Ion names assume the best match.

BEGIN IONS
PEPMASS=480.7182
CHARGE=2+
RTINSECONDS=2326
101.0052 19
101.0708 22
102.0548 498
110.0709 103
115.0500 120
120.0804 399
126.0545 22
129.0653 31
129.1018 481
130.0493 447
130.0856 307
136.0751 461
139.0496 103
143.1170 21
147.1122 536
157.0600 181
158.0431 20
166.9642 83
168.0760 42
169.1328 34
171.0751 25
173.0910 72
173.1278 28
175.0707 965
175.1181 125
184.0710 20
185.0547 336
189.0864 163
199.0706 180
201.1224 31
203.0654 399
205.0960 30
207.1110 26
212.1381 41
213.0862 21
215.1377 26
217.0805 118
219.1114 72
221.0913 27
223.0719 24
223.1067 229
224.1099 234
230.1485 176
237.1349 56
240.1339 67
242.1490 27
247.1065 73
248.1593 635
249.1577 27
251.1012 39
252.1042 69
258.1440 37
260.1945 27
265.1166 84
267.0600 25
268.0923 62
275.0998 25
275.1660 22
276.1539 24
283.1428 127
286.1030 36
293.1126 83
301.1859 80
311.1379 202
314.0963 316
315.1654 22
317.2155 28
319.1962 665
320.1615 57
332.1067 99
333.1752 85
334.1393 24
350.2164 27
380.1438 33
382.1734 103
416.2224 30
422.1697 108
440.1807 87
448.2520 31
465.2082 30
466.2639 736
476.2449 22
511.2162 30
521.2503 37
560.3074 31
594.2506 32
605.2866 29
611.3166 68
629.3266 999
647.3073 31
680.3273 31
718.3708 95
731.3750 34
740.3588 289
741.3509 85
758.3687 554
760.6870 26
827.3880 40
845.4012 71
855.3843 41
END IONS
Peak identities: y5 = 629.3266; a2 = 175.0707; y4 = 466.2639; y3 = 319.1962; y2 = 248.1593; y6 = 758.3687; y1 = 147.1122; imm. E = 102.0548; y1-H2O = 129.1018; imm. Y = 136.0751; imm. F = 120.0804; b2 = 203.0654; b2-H2O = 185.0547; b3-H2O = 314.0963; y1-NH3 = 130.0856; y6-H2O = 740.3588; internal-YF = 311.1379; internal-SE-H2O = 199.0706; y2-H2O = 230.1485; internal-SE-CO = 189.0864; internal-YF-CO = 283.1428; internal-SE = 217.0805; internal-EYF-H2O = 422.1697; internal-YFA = 382.1734; b3 = 332.1067; internal-EYF = 440.1807; internal-EY-CO = 265.1166; internal-EY = 293.1126; y3-H2O = 301.1859; internal-FA = 219.1114; internal-AT = 173.0910; y7 = 845.4012; y5-H2O = 611.3166; internal-FAT = 320.1615; y7-H2O = 827.3880; internal-SEY = 380.1438; y4-H2O = 448.2520; internal-EYFA = 511.2162; internal-EY-H2O = 275.0998; y5^2+ = 315.1654
Match: DSEYFATK
Est. probability: 99%
Competing matches: n/a
Calculated mass: 959.4236 Da; Intensity explained: 76%; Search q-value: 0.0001; Protein's organism: Vibrio cholerae; Neutral mass: 959.422 Da; Residues whose order the peaks leave open: none

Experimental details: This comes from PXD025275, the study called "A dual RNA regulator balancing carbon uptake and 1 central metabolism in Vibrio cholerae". Origin (species): Vibrio cholerae O1 biovar El Tor str. N16961. Sample details: material: cell lysate immunoprecipitate; genotype: wild type with SPA-tagged vcdP over-expression plasmid; treatment: anti-FLAG pull-down; medium: LB; time: mid-log phase. Digested with trypsin. Mass spectrometer Q Exactive Plus, fragmentation HCD.